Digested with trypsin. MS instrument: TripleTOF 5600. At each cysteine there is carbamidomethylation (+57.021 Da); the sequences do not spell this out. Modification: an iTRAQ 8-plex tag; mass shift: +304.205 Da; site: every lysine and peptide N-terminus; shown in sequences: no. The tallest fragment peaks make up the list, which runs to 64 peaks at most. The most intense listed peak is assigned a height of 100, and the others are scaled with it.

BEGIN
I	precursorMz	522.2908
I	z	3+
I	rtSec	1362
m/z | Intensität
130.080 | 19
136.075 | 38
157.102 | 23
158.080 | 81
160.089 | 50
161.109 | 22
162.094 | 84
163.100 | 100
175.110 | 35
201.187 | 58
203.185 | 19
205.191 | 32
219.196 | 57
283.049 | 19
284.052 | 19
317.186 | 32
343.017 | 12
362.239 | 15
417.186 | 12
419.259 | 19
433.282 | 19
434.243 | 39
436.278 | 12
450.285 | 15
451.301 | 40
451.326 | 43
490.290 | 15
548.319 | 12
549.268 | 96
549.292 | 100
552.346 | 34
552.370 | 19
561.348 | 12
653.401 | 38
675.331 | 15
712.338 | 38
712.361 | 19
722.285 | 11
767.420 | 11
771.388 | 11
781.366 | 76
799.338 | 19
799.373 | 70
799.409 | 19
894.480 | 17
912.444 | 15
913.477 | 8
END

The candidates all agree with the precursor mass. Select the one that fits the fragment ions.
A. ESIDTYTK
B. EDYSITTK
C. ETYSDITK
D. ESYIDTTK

B fits best.

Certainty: almost certain, 99%
Peak assignments: 136.075 imm(Y), 451.326 y(1), 549.292 b(2), 552.370 y(2), 653.401 y(3), 712.338 b(3), 781.366 b(4)-H2O, 799.373 b(4), 912.444 b(5)